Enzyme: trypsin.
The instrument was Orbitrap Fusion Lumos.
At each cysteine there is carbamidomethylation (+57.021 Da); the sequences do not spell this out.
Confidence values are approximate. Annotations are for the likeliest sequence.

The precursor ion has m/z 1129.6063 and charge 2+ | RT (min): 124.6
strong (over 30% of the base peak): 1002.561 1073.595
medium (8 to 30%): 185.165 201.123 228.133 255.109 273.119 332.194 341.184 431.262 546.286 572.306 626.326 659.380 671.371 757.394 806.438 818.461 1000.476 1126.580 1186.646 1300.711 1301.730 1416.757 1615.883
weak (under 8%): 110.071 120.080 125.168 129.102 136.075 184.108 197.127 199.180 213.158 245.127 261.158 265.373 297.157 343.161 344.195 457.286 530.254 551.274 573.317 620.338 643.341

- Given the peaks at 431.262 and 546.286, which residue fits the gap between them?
  It works out to 115.024, which fits aspartate (D) (residue mass 115.027).

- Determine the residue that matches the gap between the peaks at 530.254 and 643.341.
  A residue mass of 113.084, that of leucine or isoleucine (L/I), matches the observed gap of 113.087.

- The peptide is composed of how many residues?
  Length: 22 residues.

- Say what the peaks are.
    261.158 y_2
  332.194 y_3
  431.262 y_4
  546.286 y_5
  659.380 y_6
  806.438 y_7
  1002.561 y_9
  1073.595 y_10
  1300.711 y_12
  1615.883 y_15
  273.119 b_3
  530.254 b_6
  643.341 b_7
  129.102 y_1-H2O
  255.109 b_3-H2O
  626.326 b_7-NH3
  245.127 a_3
  197.127 PV internal
  201.123 SI internal
  228.133 NI internal
  343.161 LDN internal
  344.195 PVF internal
  572.306 PVFID internal
  120.080 F immonium

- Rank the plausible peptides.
  GTNIGSISLDNIAPVFIDVANK - very high, 99%

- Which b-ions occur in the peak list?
  b3, b6 and b7.

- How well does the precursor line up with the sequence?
  The mass error is +1.2 ppm, as the calculated m/z is 1129.6050.

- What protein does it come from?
  Cytosolic protein (G0Y31_07045, A0A6G4N4Y9), residues 27 to 48 (not unique: other genes encoding it, 12).